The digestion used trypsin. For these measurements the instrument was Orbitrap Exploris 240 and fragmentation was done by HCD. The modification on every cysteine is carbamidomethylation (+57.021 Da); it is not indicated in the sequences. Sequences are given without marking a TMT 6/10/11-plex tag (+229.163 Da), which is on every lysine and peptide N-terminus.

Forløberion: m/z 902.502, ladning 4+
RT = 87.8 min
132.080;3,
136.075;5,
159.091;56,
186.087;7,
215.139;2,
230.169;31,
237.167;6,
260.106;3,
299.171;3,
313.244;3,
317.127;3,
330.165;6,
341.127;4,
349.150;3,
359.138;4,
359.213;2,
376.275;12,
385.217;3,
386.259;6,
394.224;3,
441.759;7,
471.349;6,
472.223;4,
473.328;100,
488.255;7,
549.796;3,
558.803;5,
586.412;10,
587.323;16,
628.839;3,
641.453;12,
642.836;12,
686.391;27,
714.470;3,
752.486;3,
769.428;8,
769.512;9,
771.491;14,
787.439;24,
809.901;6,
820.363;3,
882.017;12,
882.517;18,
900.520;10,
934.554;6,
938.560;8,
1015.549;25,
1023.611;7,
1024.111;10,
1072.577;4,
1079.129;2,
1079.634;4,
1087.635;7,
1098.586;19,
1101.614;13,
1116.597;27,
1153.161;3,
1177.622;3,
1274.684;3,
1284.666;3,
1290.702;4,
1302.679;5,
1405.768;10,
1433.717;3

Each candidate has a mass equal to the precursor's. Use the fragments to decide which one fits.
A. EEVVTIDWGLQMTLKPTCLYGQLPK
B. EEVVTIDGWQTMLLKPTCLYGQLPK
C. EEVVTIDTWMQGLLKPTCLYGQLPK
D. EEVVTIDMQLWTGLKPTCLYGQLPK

Answer: C
How many b and y ions match? 18 for A, 19 for B, 24 for C and 18 for D.

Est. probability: 99%
Fragment matches: 473.328 = y2, 159.091 = W immonium, 230.169 = tag ion, 686.391 = b4, 1116.597 = b8, 1015.549 = b7, 787.439 = b5, 1098.586 = b8-H2O, 882.517 = b6-H2O, 587.323 = b3, 771.491 = y5, 1101.614 = b15^2+, 882.017 = y11^2+, 376.275 = y1, 641.453 = int(GLLK), 586.412 = y3, 900.520 = b6, 1405.768 = y10, 1024.111 = y14^2+ iso1, 769.428 = b5-H2O, 938.560 = y12^2+, 1087.635 = y15^2+, 488.255 = b2, 1023.611 = y14^2+, 186.087 = int(QG), 934.554 = y6, 330.165 = int(TID), 471.349 = int(LK), 237.167 = y2^2+, 1302.679 = b9, 136.075 = Y immonium, 359.138 = int(PTC), 1079.634 = y15-NH3^2+ iso1, 472.223 = int(PTCL), 1290.702 = y9-H2O, 341.127 = int(PTC-H2O), 299.171 = int(QGL), 349.150 = int(YGQ), 260.106 = int(MQ), 1433.717 = b10, 1274.684 = a9, 1284.666 = b9-H2O, 714.470 = y4, 1153.161 = y16^2+, 317.127 = int(MQG), 1079.129 = y15-NH3^2+, 215.139 = int(TI), 359.213 = b1